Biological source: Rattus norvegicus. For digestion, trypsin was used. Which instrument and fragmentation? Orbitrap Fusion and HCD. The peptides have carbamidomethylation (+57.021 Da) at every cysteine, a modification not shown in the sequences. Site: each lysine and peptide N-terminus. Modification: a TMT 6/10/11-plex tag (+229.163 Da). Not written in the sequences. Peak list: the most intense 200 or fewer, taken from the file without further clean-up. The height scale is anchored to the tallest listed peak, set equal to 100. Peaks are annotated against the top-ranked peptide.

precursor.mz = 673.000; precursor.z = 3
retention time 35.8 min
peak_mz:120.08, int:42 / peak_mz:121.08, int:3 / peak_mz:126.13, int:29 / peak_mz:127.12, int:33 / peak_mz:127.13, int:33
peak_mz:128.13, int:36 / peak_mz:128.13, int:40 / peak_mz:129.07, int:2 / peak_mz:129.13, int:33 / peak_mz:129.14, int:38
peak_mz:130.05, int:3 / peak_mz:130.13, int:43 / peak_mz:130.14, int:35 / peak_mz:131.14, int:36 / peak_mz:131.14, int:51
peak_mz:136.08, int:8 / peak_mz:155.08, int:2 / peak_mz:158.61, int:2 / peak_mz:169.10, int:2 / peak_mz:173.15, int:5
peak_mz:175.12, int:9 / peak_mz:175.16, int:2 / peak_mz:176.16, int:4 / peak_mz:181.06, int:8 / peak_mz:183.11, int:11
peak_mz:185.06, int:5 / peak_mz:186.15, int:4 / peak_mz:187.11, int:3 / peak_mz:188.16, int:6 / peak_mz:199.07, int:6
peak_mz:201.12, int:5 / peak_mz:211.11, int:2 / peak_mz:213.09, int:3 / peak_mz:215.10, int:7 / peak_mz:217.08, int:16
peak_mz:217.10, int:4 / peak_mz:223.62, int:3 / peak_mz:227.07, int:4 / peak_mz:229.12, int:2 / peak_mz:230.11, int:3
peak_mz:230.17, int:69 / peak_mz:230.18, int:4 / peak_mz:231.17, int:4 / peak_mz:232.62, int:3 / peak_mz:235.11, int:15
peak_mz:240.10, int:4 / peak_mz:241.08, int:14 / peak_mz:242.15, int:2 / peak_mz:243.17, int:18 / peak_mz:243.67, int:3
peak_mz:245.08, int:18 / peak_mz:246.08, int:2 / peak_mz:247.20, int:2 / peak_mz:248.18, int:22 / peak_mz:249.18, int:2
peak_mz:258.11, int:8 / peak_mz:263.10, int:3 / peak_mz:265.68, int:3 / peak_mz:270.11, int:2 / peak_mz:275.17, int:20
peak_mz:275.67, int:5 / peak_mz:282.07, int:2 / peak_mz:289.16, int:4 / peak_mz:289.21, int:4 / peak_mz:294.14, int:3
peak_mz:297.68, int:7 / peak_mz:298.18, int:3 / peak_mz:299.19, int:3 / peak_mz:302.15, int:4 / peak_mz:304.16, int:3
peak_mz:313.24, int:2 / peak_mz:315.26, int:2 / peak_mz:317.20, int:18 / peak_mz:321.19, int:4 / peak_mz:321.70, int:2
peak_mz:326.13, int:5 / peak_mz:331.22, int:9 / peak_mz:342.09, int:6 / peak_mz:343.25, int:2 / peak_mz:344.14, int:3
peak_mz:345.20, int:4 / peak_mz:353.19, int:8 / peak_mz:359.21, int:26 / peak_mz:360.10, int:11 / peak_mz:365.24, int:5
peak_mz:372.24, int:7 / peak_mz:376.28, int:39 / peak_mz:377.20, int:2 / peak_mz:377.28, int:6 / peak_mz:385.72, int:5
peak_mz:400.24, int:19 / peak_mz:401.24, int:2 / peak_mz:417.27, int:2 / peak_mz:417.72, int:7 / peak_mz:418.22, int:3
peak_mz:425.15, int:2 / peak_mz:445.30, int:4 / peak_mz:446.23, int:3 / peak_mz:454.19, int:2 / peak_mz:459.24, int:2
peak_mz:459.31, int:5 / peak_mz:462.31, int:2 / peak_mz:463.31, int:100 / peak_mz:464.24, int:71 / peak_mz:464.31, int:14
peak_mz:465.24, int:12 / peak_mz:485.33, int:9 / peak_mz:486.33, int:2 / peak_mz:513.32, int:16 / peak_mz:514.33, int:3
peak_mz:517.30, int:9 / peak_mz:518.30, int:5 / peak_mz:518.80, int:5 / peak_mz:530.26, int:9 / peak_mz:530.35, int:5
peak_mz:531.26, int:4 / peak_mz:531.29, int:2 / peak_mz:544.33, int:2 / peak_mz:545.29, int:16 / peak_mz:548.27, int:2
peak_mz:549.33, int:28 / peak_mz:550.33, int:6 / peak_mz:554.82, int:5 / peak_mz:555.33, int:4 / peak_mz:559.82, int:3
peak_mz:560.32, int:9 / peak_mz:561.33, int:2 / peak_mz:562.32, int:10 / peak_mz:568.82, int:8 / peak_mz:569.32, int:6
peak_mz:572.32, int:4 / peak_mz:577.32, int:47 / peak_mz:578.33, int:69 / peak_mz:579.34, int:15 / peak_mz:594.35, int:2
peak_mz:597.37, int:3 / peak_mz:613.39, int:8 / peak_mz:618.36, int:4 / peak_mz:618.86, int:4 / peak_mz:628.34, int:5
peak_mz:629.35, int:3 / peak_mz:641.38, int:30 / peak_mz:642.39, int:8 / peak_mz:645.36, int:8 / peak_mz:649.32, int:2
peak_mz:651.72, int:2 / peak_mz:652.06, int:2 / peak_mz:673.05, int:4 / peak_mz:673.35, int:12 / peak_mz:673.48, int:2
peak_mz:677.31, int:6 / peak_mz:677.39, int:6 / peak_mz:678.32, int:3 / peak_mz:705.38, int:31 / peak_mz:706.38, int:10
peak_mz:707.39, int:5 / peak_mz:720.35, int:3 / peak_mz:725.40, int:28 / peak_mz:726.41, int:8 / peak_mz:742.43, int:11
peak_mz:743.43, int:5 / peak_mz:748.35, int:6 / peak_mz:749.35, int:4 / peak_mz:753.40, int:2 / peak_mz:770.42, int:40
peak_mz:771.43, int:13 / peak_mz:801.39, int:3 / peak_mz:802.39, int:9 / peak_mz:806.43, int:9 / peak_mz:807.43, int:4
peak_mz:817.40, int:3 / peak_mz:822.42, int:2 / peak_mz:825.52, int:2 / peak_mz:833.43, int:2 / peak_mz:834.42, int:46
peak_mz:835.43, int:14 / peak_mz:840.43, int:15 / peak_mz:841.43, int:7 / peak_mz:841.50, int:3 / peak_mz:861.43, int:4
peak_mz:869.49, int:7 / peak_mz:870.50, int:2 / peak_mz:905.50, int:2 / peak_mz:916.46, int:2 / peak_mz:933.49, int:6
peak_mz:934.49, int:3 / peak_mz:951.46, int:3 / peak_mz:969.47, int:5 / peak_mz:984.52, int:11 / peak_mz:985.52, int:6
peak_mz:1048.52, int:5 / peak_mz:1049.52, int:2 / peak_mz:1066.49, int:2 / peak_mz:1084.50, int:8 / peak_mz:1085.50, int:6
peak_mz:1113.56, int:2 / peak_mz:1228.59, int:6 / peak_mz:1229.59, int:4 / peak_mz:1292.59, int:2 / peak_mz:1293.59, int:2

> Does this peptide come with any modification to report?
Yes (oxidation on M2).

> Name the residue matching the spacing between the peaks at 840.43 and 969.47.
Spacing 129.04 -> glutamate (E), residue mass 129.04.

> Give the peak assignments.
- imm. F, 120.08
- imm. F 13C, 121.08
- reporter ion, 126.13
- reporter ion, 127.12
- reporter ion, 127.13
- reporter ion, 128.13
- reporter ion, 128.13
- reporter ion, 129.13
- reporter ion, 129.14
- reporter ion, 130.13
- reporter ion, 130.14
- reporter ion, 131.14
- reporter ion, 131.14
- int VD-CO, 187.11
- int EV-CO, 201.12
- int EV-H2O, 211.11
- int VD, 215.10
- int DE-CO, 217.08
- int DE-H2O, 227.07
- int EV, 229.12
- int QE-CO, 230.11
- tag ion, 230.17
- tag ion 13C, 231.17
- int DF-CO, 235.11
- int QE-H2O, 240.10
- int IQ, 242.15
- int DE, 245.08
- int DE 13C, 246.08
- int QE, 258.11
- int DF, 263.10
- a1, 289.21
- b1, 317.20
- int EVD-H2O, 326.13
- int DED-H2O, 342.09
- int EVD, 344.14
- int DED, 360.10
- y1, 376.28
- y1 13C, 377.28
- b2-CH4SO, 400.24
- b2-CH4SO 13C, 401.24
- y2-H2O, 445.30
- b2-H2O, 446.23
- y2, 463.31
- b2, 464.24
- y2 13C, 464.31
- b2 13C, 465.24
- b3-CH4SO, 513.32
- b3-CH4SO 13C, 514.33
- a3, 549.33
- a3 13C, 550.33
- y3-H2O, 560.32
- y3-H2O 13C, 561.33
- b3, 577.32
- y3, 578.33
- y3 13C, 579.34
- b4-CH4SO, 641.38
- b4-CH4SO 13C, 642.39
- a4, 677.39
- b4, 705.38
- b4 13C, 706.38
- y4-H2O, 707.39
- y4, 725.40
- y4 13C, 726.41
- b5-CH4SO, 770.42
- b5-CH4SO 13C, 771.43
- a5, 806.43
- a5 13C, 807.43
- b5-NH3, 817.40
- y5-H2O, 822.42
- b5, 834.42
- b5 13C, 835.43
- y5, 840.43
- y5 13C, 841.43
- b6-CH4SO, 869.49
- b6-CH4SO 13C, 870.50
- a6, 905.50
- b6-NH3, 916.46
- b6, 933.49
- b6 13C, 934.49
- y6-H2O, 951.46
- y6, 969.47
- b7-CH4SO, 984.52
- b7-CH4SO 13C, 985.52
- b7, 1048.52
- b7 13C, 1049.52
- y7-H2O, 1066.49
- y7, 1084.50
- y7 13C, 1085.50
- b8-CH4SO, 1113.56
- b9-CH4SO, 1228.59
- b9-CH4SO 13C, 1229.59
- b9, 1292.59
- b9 13C, 1293.59

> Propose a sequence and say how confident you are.
SM(+15.99)IQEVDEDFDSK [very strong, 99%]

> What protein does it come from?
EF-hand domain-containing protein D2 (Efhd2, Q4FZY0), residues 134 to 146.

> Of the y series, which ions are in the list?
y1, y2, y3, y4, y5, y6 and y7.

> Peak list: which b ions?
b1, b2, b3, b4, b5, b6, b7 and b9.